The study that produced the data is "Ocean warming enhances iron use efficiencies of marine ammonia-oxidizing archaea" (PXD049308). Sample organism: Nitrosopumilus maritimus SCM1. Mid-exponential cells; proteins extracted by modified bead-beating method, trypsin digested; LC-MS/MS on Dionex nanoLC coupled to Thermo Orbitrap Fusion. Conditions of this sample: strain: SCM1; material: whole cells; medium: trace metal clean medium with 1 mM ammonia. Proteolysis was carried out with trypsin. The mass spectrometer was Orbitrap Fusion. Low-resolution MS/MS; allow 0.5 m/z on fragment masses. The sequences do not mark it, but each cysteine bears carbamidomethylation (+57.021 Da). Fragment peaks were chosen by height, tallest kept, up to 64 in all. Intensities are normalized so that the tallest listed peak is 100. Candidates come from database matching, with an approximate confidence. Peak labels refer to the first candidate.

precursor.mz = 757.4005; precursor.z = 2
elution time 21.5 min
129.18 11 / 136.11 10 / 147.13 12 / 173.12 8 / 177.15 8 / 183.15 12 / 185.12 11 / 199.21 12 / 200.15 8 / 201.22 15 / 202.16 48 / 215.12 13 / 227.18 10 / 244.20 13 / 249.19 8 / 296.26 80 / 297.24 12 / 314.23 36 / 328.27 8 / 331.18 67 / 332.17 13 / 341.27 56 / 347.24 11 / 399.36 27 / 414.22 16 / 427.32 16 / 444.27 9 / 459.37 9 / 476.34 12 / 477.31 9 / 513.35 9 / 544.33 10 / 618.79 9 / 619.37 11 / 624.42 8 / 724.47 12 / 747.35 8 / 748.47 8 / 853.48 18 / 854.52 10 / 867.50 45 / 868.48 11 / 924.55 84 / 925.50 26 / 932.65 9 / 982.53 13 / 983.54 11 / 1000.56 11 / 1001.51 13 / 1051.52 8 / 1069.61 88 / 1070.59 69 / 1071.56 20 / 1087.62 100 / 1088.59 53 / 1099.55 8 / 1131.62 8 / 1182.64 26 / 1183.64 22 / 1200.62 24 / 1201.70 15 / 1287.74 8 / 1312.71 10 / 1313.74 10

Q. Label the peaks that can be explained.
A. 1087.62 y10 | 924.55 y9 | 296.26 b3-H2O | 341.27 y3 | 1088.59 y10+i | 867.50 y8 | 314.23 b3 | 399.36 a4 | 925.50 y9+i | 1182.64 y11-H2O | 1200.62 y11 | 427.32 b4 | 1201.70 y11+i | 201.22 b2 | 244.20 y2 | 147.13 y1 | 183.15 b2-H2O | 619.37 a6 | 868.48 y8+i | 129.18 y1-H2O | 1313.74 y12 | 544.33 y10(2+) | 227.18 y2-NH3 | 136.11 immonium Y | 173.12 a2

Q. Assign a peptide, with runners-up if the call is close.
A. VTLIYGPGNEEPPK - high

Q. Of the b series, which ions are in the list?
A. b2, b3 and b4.

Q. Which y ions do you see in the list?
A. y1, y2, y3, y8, y9, y10, y11 and y12.